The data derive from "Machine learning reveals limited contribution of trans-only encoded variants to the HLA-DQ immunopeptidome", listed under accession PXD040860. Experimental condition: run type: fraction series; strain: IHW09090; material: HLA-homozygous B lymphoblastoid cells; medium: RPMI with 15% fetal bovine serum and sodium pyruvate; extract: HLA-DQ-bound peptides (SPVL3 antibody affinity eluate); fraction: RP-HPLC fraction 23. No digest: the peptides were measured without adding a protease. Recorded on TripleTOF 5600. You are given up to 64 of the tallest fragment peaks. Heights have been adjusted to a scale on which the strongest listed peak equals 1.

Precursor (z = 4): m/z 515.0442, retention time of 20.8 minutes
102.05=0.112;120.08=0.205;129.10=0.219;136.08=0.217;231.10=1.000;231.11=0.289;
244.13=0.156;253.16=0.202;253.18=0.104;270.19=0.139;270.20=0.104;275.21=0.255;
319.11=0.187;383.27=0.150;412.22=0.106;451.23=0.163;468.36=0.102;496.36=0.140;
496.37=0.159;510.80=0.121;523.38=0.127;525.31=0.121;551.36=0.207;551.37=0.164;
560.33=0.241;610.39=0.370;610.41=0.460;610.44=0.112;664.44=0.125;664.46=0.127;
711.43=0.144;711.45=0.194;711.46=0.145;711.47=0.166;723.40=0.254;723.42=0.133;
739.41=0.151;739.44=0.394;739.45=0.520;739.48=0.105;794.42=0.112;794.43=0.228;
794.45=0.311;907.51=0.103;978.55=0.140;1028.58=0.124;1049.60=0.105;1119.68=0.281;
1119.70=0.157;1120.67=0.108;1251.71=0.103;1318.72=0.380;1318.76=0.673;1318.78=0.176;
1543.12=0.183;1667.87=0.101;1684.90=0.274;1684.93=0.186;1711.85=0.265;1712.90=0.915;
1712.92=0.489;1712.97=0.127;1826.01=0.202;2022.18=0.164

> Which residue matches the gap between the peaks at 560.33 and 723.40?
The residue matching the gap of 163.07 is tyrosine (Y), residue mass 163.06.

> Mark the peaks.
y2+ +KK at 275.21 | y5+ +GLD at 560.33 | y6+ +Y at 723.40 | y7+ +A at 794.43 | y8+ +I at 907.51 | y9+ +A at 978.55 | y10+ +A at 1049.60 | y10++ at 525.31 | y13+ +PTA at 1318.72 | b2+ +LR at 270.19 | b3+ +I at 383.27 | b4+ +I at 496.36 | b5+ +N at 610.41 | b6+ +E at 739.45 | b2-NH3+ at 253.16 | a4+ at 468.36 | a6+ at 711.45 | precursor-NH3++++ at 510.80 | immonium E at 102.05 | immonium Y at 136.08

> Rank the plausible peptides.
LRIINEPTAAAIAYGLDKK
Estimated confidence: almost certain, 99%
Lower-ranked matches: nothing close

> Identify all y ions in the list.
y2, y5, y6, y7, y8, y9, y10 and y13.